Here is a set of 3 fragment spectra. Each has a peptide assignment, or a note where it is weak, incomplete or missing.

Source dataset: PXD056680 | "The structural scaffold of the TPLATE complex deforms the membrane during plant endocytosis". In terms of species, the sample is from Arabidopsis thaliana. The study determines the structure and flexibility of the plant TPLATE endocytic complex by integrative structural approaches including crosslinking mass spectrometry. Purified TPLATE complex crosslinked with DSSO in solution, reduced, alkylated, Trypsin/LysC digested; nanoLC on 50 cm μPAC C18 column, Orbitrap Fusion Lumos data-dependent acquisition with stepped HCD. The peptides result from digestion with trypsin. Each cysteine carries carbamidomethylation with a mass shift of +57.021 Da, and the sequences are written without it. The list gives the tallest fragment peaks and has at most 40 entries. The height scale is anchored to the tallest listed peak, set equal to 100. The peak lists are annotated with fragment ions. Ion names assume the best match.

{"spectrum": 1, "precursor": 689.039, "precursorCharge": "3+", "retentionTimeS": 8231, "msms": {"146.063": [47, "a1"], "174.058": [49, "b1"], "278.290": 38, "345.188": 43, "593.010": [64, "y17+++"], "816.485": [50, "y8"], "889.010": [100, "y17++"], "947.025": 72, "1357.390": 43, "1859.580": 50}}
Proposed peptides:
#1 [Acetyl]-MDPTQISHLALDIGGTLIK (confidence 60%)
Observed mass: 2064.095 Da

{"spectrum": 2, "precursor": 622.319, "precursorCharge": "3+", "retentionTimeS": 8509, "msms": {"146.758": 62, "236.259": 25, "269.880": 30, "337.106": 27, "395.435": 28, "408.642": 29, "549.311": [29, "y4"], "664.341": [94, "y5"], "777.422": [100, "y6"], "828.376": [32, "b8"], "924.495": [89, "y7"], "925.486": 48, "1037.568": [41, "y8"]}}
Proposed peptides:
#1 DAEGQDVLLFIDNIFR (confidence 90%)
Molecular formula: C84H129N21O27
Explained intensity: 61%
Observed mass: 1863.935 Da

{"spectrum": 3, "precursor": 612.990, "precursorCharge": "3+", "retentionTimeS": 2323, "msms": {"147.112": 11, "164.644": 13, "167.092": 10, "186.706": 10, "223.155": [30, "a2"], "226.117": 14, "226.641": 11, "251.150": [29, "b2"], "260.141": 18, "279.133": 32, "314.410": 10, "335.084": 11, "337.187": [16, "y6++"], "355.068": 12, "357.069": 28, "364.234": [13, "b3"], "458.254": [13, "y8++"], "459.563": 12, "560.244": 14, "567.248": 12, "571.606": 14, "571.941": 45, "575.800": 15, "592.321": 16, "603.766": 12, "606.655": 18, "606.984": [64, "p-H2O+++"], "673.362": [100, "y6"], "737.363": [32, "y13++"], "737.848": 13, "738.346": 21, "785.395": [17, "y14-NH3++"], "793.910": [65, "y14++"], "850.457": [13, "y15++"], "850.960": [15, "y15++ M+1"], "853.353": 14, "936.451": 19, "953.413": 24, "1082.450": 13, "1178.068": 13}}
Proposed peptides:
#1 HIIIESNDNKPVTNSR (confidence 80%)
Observed mass: 1835.948 Da